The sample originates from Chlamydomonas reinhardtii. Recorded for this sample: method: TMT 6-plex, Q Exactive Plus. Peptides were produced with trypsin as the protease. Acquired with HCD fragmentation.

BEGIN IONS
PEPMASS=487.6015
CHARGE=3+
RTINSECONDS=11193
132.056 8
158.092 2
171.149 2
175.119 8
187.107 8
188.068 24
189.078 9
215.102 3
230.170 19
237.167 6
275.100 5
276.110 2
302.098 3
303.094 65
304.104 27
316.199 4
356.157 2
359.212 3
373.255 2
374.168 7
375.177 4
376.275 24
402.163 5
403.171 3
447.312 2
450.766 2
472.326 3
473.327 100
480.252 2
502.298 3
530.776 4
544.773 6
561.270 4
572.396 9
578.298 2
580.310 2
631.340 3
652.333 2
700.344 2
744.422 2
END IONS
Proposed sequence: (tmt)-ESDRLEEVVR
Match confidence: fairly confident
Also possible: none
Modifications: a TMT 6/10/11-plex tag on the N-terminus
Elemental formula: C58[13C]4H106N17[15N]O22
Bonds covered: 7 of 9
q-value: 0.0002
Interpreted peaks: y1 at 175.12; y3 at 373.26; y4 at 502.30; y5 at 631.34; y6 at 744.42; y7 2+ at 450.77; b1 at 359.21; b3 at 561.27; b6 2+ at 480.25; b7 2+ at 544.77; y1-NH3 at 158.09; b4-NH3 at 700.34; whole tag at 230.17